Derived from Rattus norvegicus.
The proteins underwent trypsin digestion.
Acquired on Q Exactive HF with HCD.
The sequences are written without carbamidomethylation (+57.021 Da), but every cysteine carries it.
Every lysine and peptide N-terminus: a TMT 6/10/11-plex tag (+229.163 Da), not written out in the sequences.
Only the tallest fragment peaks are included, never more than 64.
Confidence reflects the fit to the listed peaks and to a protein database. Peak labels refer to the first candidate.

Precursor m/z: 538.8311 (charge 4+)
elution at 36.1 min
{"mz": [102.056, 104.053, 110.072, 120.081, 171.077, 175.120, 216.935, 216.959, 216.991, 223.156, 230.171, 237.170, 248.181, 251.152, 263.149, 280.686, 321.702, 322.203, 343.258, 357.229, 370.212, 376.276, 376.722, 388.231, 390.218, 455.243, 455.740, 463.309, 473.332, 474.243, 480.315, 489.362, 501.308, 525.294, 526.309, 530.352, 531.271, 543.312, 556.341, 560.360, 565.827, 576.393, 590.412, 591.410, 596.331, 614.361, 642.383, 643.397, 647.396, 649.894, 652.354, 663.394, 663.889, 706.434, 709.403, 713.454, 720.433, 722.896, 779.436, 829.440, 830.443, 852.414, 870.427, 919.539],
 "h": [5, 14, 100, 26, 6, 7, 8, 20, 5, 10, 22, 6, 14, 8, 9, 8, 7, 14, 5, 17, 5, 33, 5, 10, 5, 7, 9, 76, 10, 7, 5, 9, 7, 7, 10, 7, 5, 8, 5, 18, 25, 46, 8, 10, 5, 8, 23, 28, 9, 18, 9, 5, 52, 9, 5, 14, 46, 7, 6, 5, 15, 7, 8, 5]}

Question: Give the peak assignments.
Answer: H immonium at 110.07 | y2 at 463.31 | b8^2 at 663.89 | y3 at 576.39 | b9^2 at 720.43 | y1 at 376.28 | internal-N[Deamidated]GLK at 643.40 | b6^2 at 565.83 | intact tag at 230.17 | y11^3 at 560.36 | y4^2 at 357.23 | y4 at 713.45 | y2-H2O^2 at 223.16 | b10^3 at 526.31 | b7^2 at 614.36 | internal-IH at 251.15 | b2 at 474.24 | b5^2 at 501.31 | b3 at 531.27 | E immonium at 102.06

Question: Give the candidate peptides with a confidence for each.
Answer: EN[Deamidated]GLKEPVIHISK
Confidence: very high, 98%

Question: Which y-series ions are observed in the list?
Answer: y1, y2, y3, y4 and y11.